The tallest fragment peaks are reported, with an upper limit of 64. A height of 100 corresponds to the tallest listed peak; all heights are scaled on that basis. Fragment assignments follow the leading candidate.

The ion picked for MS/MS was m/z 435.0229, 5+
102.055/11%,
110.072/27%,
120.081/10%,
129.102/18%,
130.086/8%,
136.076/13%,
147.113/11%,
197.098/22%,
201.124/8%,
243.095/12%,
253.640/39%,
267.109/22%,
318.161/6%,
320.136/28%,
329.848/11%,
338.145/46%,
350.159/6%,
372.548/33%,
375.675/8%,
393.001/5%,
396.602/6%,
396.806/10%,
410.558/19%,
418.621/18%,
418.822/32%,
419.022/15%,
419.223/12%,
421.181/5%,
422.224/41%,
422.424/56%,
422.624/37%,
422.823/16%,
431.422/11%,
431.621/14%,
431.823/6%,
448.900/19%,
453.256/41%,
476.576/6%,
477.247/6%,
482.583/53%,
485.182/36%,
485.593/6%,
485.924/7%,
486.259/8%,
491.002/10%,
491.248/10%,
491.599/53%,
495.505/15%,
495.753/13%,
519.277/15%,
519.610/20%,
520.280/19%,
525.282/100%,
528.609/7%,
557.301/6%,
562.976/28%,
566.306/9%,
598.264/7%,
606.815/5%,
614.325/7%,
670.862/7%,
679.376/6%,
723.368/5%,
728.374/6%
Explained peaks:
- y12+++, 525.282
- precursor-CH4SO^5 iso1, 422.424
- y11+++, 491.599
- b3, 338.145
- precursor-CH4SO^5, 422.224
- y10+++, 453.256
- precursor-CH4SO^5 iso2, 422.624
- b4, 485.182
- y8+++, 372.548
- b3-H2O, 320.136
- y13+++, 562.976
- Imm-H, 110.072
- b2, 267.109
- y1-H2O, 129.102
- precursor-CH4SO^5 iso3, 422.823
- precursor-NH3^5, 431.621
- b4++, 243.095
- Imm-E, 102.055
- y1, 147.113
- precursor-H2O^5, 431.422
- y1-NH3, 130.086
- y9-NH3++, 614.325
- b5, 598.264
- y10-NH3++, 670.862
- b6++, 350.159
- precursor-NH3^5 iso1, 431.823
- y10++, 679.376
- y11-NH3++, 728.374
- b4-CH4SO, 421.181
Top hit: HEAM(+15.99)ITDLEERLRREEK (prob. 0.99)
PTMs: oxidation on M4
Molecular formula: C89H151N29O32S
Precursor mass error: -0.9 ppm
Intensity explained: 60%
Backbone bonds with an ion: 8 of 16
Protein match: Myosin-9 (MYH9, P35579)
Protein positions: 1025-1041
Neutral mass: 2170.078 Da

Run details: This sample is of Homo sapiens origin. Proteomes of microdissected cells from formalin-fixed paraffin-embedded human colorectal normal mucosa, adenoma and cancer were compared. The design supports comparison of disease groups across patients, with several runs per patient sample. Conditions of this sample: material: colorectal tissue, microdissected cells (FFPE); clinical group: adenoma. The protease used was trypsin. These are HCD spectra.